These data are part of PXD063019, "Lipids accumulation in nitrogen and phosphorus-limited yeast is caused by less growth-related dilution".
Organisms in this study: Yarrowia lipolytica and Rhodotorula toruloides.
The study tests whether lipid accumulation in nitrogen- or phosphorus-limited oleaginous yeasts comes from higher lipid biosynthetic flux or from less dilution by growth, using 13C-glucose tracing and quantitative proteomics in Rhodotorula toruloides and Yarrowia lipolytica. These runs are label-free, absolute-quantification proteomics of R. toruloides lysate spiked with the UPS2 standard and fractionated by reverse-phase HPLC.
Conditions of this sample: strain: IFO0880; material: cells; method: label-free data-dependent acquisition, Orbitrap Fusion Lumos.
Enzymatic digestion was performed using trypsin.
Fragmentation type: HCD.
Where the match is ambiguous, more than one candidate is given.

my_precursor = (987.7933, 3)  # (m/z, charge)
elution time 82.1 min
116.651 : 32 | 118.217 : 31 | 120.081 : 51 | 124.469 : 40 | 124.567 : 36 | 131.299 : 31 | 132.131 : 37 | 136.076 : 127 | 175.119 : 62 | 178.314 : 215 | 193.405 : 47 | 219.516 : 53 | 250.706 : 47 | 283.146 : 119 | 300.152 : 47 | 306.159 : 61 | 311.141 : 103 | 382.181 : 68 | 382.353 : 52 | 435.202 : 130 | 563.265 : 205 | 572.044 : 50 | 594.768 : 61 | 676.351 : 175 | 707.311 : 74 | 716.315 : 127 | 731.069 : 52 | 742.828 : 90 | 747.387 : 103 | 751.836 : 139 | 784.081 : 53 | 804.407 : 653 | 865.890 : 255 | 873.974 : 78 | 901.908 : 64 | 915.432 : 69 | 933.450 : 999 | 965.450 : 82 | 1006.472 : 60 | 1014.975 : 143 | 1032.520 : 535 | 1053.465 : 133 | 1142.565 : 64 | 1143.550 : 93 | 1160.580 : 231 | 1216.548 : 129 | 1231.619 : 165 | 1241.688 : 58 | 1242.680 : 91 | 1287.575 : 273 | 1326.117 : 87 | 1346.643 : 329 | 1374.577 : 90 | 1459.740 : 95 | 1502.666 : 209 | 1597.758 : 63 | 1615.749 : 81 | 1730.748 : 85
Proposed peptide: YFADGVRDEYASGALDAQVEGALQEMR
Probability: 99%
Other contenders: none found
Modified residues: none
Monoisotopic mass: 2960.3611 Da
Error: -1.0 ppm
Intensity explained: 83%
Neutral mass: 2960.358 Da
Order not shown by the fragments: Y1-F2, D4-E9, S12-G13
Fragment assignments:
116.651 : 32 = none | 118.217 : 31 = none | 120.081 : 51 = imm. F | 124.469 : 40 = none | 124.567 : 36 = none | 131.299 : 31 = none | 132.131 : 37 = none | 136.076 : 127 = imm. Y | 175.119 : 62 = y1 | 178.314 : 215 = none | 193.405 : 47 = none | 219.516 : 53 = none | 250.706 : 47 = none | 283.146 : 119 = a2 | 300.152 : 47 = none | 306.159 : 61 = y2 | 311.141 : 103 = b2 | 382.181 : 68 = b3 | 382.353 : 52 = none | 435.202 : 130 = y3 | 563.265 : 205 = y4 | 572.044 : 50 = none | 594.768 : 61 = none | 676.351 : 175 = y5 | 707.311 : 74 = b13-H2O++ | 716.315 : 127 = b13++ | 731.069 : 52 = none | 742.828 : 90 = b14-H2O++ | 747.387 : 103 = y6 | 751.836 : 139 = b14++ | 784.081 : 53 = none | 804.407 : 653 = y7 | 865.890 : 255 = b16++ | 873.974 : 78 = none | 901.908 : 64 = none | 915.432 : 69 = y8-H2O | 933.450 : 999 = y8 | 965.450 : 82 = b18++ | 1006.472 : 60 = b19-NH3++ | 1014.975 : 143 = b19++ | 1032.520 : 535 = y9 | 1053.465 : 133 = b9 | 1142.565 : 64 = y10-H2O | 1143.550 : 93 = y10-NH3 | 1160.580 : 231 = y10 | 1216.548 : 129 = b10 | 1231.619 : 165 = y11 | 1241.688 : 58 = none | 1242.680 : 91 = none | 1287.575 : 273 = b11 | 1326.117 : 87 = y25++ | 1346.643 : 329 = y12 | 1374.577 : 90 = none | 1459.740 : 95 = y13 | 1502.666 : 209 = b14 | 1597.758 : 63 = b15-H2O | 1615.749 : 81 = b15 | 1730.748 : 85 = none